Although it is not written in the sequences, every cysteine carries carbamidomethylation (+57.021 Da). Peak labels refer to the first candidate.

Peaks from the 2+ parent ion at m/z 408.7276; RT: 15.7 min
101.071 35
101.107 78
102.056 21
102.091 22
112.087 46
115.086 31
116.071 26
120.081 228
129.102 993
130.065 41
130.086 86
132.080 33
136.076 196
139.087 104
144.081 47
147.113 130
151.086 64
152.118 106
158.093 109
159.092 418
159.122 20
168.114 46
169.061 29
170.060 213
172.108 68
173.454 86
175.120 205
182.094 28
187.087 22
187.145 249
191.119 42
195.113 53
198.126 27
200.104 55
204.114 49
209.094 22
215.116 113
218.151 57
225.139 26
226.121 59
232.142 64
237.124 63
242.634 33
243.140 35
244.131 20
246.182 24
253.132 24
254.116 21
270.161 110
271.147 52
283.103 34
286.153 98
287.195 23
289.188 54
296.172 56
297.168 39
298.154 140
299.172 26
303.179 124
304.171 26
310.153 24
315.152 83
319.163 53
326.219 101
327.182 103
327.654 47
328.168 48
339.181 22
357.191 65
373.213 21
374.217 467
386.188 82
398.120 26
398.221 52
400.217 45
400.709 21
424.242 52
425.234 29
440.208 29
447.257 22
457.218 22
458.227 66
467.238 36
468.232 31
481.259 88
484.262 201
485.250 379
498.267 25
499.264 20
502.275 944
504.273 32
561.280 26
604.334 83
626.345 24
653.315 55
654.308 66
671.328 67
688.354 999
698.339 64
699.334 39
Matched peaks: 688.354 -> y6, 502.275 -> y5, 374.217 -> y4, 159.092 -> imm. W, 485.250 -> y5-NH3, 175.120 -> y1, 298.154 -> b2-NH3, 303.179 -> y3, 215.116 -> y2-NH3, 158.093 -> y1-NH3, 286.153 -> y3-NH3, 101.107 -> a1, 172.108 -> int QA-CO, 671.328 -> y6-NH3, 357.191 -> y4-NH3, 232.142 -> y2, 200.104 -> int QA, 112.087 -> imm. R-NH3, 400.217 -> precursor-NH3++, 101.071 -> imm. Q, 425.234 -> b3-H2O, 457.218 -> int WQAA
Likeliest peptide: KWQAAGR
Confidence: confident, 99%
Close rivals: nothing close
Mods: none; Molecular formula: C36H57N13O9; Theoretical neutral mass: 815.4402 Da; Precursor error: +0.5 ppm; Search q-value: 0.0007; Precursor neutral mass: 815.441 Da

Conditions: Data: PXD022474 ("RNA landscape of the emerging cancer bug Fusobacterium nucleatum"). The sample is from Fusobacterium nucleatum subsp. nucleatum ATCC 23726. Conditions of this sample: strain: ATCC 23726. Protease: trypsin. MS/MS on Orbitrap Fusion, fragmentation by HCD.